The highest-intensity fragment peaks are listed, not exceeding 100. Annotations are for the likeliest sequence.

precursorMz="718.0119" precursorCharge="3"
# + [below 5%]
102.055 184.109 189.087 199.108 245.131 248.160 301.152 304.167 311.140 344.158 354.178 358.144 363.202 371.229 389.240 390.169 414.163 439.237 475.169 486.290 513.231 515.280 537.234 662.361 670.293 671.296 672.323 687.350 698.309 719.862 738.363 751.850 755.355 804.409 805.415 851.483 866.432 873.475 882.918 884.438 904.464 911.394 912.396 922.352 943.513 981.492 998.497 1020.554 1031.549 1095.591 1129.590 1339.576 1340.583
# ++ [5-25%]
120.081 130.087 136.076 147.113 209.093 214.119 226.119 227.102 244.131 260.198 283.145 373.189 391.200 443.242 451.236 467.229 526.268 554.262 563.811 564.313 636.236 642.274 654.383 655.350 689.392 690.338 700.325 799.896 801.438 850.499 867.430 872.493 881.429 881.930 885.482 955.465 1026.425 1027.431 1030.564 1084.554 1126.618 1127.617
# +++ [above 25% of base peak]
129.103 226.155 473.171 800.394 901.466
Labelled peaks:
147.113 → y1
260.198 → y2
389.240 → y3
689.392 → y6
804.409 → y7
901.466 → y8
451.236 → y8²⁺
515.280 → y9²⁺
1126.618 → y10
563.811 → y10²⁺
799.896 → y14²⁺
881.429 → y15²⁺
244.131 → b2
391.200 → b3
554.262 → b4
911.394 → b7
1026.425 → b8
129.103 → y1-H2O
130.087 → y1-NH3
371.229 → y3-H2O
884.438 → y8-NH3
226.119 → b2-H2O
227.102 → b2-NH3
373.189 → b3-H2O
537.234 → b4-NH3
363.202 → a3
526.268 → a4
301.152 → SNV internal
358.144 → PEM internal
390.169 → YPE internal
414.163 → PDSN internal
439.237 → KFY internal
473.171 → PEMD internal
513.231 → PDSNV internal
642.274 → PDSNVE internal
102.055 → imm E
120.081 → imm F
136.076 → imm Y
564.313 → y10²⁺ 13C
805.415 → y7 13C
912.396 → b7 13C
1027.431 → b8 13C
1127.617 → y10 13C
Sequence: DKFYPEMDPKPDSNVEIK, high, 99%
Precursor error: -2.6 ppm
Matched intensity: 59%
Backbone bonds with an ion: 12 of 17
Organism: Saccharomyces cerevisiae
Order not fixed by the main ion series: D1-K2, P5-M7, S13-V15

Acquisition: Source species: Saccharomyces cerevisiae. Experimental condition: material: mitochondria; method: Orbitrap Exploris 480, DDA positive mode. Protease: trypsin.